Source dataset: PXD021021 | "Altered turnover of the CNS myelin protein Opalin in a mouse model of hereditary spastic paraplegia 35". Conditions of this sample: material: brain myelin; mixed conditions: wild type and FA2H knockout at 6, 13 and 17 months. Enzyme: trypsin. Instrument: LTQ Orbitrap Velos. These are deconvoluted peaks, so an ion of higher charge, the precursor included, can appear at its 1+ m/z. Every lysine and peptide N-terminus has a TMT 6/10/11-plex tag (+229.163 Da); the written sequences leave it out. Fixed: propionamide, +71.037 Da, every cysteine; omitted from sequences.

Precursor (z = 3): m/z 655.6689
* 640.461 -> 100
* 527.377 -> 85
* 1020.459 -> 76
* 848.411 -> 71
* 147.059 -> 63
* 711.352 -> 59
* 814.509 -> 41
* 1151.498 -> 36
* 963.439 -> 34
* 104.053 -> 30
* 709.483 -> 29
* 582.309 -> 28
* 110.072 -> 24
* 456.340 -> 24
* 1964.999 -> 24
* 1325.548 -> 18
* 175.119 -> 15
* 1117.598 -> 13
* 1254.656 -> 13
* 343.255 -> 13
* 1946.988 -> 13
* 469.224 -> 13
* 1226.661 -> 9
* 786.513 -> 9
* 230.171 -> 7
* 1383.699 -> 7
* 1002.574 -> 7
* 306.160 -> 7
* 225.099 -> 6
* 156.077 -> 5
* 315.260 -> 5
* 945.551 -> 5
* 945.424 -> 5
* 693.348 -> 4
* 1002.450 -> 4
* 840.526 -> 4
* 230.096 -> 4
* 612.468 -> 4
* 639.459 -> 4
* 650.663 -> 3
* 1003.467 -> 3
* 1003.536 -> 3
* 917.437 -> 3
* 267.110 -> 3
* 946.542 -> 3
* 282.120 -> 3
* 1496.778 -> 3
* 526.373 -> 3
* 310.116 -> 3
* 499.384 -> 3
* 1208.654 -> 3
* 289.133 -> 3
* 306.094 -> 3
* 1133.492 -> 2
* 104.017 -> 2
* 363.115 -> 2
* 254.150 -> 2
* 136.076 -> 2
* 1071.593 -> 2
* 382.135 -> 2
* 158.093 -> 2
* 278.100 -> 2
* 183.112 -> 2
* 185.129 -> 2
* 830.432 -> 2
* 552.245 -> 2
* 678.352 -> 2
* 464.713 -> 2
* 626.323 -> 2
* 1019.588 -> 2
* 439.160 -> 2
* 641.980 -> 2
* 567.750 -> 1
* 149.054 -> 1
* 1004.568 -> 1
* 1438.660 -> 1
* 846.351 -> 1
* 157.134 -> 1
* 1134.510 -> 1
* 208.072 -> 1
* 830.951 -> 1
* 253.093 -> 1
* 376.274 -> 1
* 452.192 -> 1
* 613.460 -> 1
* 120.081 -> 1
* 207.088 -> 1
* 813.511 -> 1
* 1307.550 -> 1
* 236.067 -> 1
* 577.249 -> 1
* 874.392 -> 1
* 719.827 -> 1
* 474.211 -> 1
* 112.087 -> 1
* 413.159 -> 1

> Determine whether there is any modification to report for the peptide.
Yes. What should be reported: deamidation on N8.

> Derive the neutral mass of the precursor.
Applying (m/z − 1.00728) × 3 yields 1963.985 Da.

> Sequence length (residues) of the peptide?
Length: 14 residues.

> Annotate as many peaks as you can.
y1 +R = 175.119; y2 +M = 306.160; y3 +Y = 469.224; y4 +L = 582.309; y5 +E = 711.352; y6 +H = 848.411; y7 +N[Deamidated] = 963.439; y8 +G = 1020.459; y9 +M = 1151.498; y10 +C = 1325.548; b1 +I = 343.255; b2 +L = 456.340; b3 +A = 527.377; b4 +L = 640.461; b5 +C = 814.509; b6 +M = 945.551; b7 +G = 1002.574; b8 +N[Deamidated] = 1117.598; b9 +H = 1254.656; b10 +E = 1383.699; b11 +L = 1496.778; b12++ +Y = 830.432; y1-NH3 = 158.093; y2-NH3 = 289.133; y3-NH3 = 452.192; y5-H2O = 693.348; y7-H2O = 945.424; y8-H2O = 1002.450; y9-H2O = 1133.492; a1 = 315.260; a3 = 499.384; a4 = 612.468; a5 = 786.513; a9 = 1226.661; precursor = 1964.999; internal LA-CO = 157.134; internal LA = 185.129; internal N[Deamidated]H-CO = 225.099; internal N[Deamidated]H = 253.093; internal HE = 267.110; internal CM-CO = 278.100; internal CM = 306.094; internal GN[Deamidated]H = 310.116; internal CMG = 363.115; internal N[Deamidated]HE = 382.135; internal GN[Deamidated]HE = 439.160; immonium M = 104.053; immonium H = 110.072; immonium R-NH3 = 112.087; immonium Y = 136.076; intact tag = 230.171

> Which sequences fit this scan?
* ILALCMGN[Deamidated]HELYMR [confident, 99%]

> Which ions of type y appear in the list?
y1, y2, y3, y4, y5, y6, y7, y8, y9 and y10.